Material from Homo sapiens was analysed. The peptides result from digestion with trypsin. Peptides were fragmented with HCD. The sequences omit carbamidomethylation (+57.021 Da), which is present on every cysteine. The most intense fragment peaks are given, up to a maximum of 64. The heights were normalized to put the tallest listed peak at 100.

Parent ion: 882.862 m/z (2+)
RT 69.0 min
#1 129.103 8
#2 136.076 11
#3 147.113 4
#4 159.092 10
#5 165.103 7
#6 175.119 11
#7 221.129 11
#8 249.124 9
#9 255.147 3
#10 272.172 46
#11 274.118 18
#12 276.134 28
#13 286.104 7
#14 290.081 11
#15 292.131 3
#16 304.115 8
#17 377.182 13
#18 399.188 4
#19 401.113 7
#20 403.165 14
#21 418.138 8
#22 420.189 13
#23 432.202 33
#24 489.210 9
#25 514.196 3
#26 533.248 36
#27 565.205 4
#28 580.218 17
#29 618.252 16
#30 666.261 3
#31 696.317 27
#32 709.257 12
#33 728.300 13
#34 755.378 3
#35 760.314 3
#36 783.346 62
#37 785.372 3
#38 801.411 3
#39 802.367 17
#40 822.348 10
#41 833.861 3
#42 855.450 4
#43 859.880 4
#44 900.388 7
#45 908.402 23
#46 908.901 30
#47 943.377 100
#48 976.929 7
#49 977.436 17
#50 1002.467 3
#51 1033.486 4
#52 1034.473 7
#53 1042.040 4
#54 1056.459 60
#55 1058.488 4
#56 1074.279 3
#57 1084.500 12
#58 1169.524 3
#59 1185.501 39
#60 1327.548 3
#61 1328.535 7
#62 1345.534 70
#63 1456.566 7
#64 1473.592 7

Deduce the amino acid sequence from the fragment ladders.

From precursor m/z 882.862 and charge 2+, the neutral mass comes to 1763.709 Da.

Reading the y ions from the C-terminus, with water plus a proton (19.018) as the start:
y1 175.119: +156.101 = R
y2 272.172: +97.053 = P
y3 432.202: +160.030 = C(+57.02)
y4 533.248: +101.046 = T
y5 696.317: +163.069 = Y
y6 783.346: +87.029 = S
y7 943.377: +160.031 = C(+57.02)
y8 1056.459: +113.082 = L/I
y9 1185.501: +129.042 = E
y10 1345.534: +160.033 = C(+57.02)
y11 1473.592: +128.058 = Q
The last y ion falls 291.12 short of MH+, which corresponds to possibly Q + Y (order not shown)

b ladder, read from the N-terminal end, beginning with a proton (1.007):
b2 292.131: +291.124 = possibly Q + Y (order not shown)
b3 420.189: +128.058 = Q
b4 580.218: +160.029 = C(+57.02)
b5 709.257: +129.039 = E
b6 822.348: +113.091 = L/I

Combined: <gap 291.124>QCELCSYTCPR. These steps give only the mass of each gap. L is written for L/I.

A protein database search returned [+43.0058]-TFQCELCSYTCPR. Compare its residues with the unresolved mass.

- [+43.0058]-TF: calculated 291.122, observed 291.124
Peptide mass: 1763.707 Da (calculated).

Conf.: 99%
Identified fragments: 175.119 (y1) | 272.172 (y2) | 432.202 (y3) | 533.248 (y4) | 696.317 (y5) | 783.346 (y6) | 943.377 (y7) | 1056.459 (y8) | 1185.501 (y9) | 1345.534 (y10) | 1473.592 (y11) | 292.131 (b2) | 420.189 (b3) | 580.218 (b4) | 709.257 (b5) | 822.348 (b6) | 255.147 (y2-NH3) | 1456.566 (y11-NH3) | 728.300 (y11-H2O^2) | 274.118 (b2-H2O) | 403.165 (b3-NH3) | 276.134 (int. FQ) | 290.081 (int. CE) | 418.138 (int. QCE) | 565.205 (int. FQCE) | 136.076 (imm. Y)